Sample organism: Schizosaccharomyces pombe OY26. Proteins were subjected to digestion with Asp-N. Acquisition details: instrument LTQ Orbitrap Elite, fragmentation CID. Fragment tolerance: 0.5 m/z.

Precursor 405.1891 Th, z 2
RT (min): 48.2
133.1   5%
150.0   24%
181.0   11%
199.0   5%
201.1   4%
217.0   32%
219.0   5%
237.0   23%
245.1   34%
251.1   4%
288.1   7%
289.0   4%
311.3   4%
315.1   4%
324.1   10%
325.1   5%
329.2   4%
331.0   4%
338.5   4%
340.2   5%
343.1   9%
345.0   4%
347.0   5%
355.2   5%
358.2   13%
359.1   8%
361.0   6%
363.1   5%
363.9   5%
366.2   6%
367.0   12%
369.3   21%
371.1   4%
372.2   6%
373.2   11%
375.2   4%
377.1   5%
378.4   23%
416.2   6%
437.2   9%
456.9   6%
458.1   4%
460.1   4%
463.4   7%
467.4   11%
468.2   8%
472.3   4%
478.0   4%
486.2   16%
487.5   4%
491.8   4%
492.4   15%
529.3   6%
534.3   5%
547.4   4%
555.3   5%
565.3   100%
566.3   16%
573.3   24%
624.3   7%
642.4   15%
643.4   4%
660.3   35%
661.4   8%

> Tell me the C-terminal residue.
M (methionine).

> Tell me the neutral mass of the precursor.
Using (m/z − 1.00728) × 2, the mass is 808.364 Da.

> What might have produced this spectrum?
DEKLSSM
Conf.: 0.99

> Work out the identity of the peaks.
y1 = 150.0; y2 = 237.0; y3 = 324.1; y4 = 437.2; y5 = 565.3; b2 = 245.1; b3 = 373.2; b4 = 486.2; b5 = 573.3; b6 = 660.3; y5-18 = 547.4; b3-18 = 355.2; b5-18 = 555.3; b6-18 = 642.4; a2 = 217.0; y5+i = 566.3; b6-18+i = 643.4; b6+i = 661.4

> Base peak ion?
The annotation at m/z 565.3 is y5, which stands for the last 5 residues (KLSSM), charge 1+.

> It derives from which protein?
Argininosuccinate synthase (arg12, O94354), residues 372 to 378.